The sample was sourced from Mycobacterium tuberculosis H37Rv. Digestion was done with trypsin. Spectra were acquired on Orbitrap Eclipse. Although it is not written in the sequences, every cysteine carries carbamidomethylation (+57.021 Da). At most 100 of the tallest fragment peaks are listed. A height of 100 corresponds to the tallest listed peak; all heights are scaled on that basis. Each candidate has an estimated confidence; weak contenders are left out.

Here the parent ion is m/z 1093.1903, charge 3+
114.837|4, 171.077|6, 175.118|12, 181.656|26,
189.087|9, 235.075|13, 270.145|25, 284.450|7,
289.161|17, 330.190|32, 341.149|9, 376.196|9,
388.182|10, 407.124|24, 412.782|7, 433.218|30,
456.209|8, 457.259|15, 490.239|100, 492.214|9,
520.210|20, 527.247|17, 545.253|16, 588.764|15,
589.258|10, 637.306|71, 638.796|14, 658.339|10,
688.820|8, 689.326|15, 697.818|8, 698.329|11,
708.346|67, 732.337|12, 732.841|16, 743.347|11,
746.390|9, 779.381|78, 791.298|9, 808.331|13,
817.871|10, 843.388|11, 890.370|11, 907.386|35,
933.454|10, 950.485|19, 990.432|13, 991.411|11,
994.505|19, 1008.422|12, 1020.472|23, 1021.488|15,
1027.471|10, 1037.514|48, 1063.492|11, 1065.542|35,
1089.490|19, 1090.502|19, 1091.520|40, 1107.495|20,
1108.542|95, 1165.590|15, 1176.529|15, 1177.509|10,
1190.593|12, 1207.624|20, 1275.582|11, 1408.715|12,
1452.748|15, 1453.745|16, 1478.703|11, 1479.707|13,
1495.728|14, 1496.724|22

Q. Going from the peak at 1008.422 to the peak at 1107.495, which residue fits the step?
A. The residue mass of valine (V) is 99.068, which matches the gap of 99.073.

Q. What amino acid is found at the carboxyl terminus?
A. Arginine, i.e. R.

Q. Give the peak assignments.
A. 175.118 is y1 +R, 289.161 is y3 +GG, 376.196 is y4 +S, 433.218 is y5 +G, 490.239 is y6 +G, 637.306 is y7 +F, 708.346 is y8 +A, 779.381 is y9 +A, 950.485 is y10 +K(+43.01), 1037.514 is y11 +S, 1108.542 is y12 +A, 1207.624 is y13 +V, 1408.715 is y15 +SN, 1495.728 is y16 +S, 235.075 is b2 +M(+15.99)S, 407.124 is b4 +GD, 520.210 is b5 +L, 907.386 is b9, 1008.422 is b10 +T, 1107.495 is b11 +V, 933.454 is y10-NH3, 1020.472 is y11-NH3, 1091.520 is y12-NH3, 1190.593 is y13-NH3, 1478.703 is y16-NH3, 171.077 is b2-CH4SO, 456.209 is b5-CH4SO, 791.298 is b8-NH3, 843.388 is b9-CH4SO, 890.370 is b9-NH3, 990.432 is b10-H2O, 991.411 is b10-NH3, 1089.490 is b11-H2O, 1176.529 is b12-H2O, 1177.509 is b12-NH3, 1275.582 is b13-H2O, 492.214 is a5, 189.087 is internal TS, 388.182 is internal SSNV, 1090.502 is b11-H2O M+1, 1479.707 is y16-NH3 M+1, 1496.724 is y16 M+1

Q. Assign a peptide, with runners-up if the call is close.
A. M(+15.99)SGDLSSNVTVSVTSSTISSNVASK(+43.01)AAFGGSGGR [fairly confident, 90%]

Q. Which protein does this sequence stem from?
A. Keratin, type II cytoskeletal 2 epidermal (KRT2, P35908, Homo sapiens), residues 491 to 524.

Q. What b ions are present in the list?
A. b2, b4, b5, b9, b10 and b11.

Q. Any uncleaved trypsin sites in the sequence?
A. No site was missed.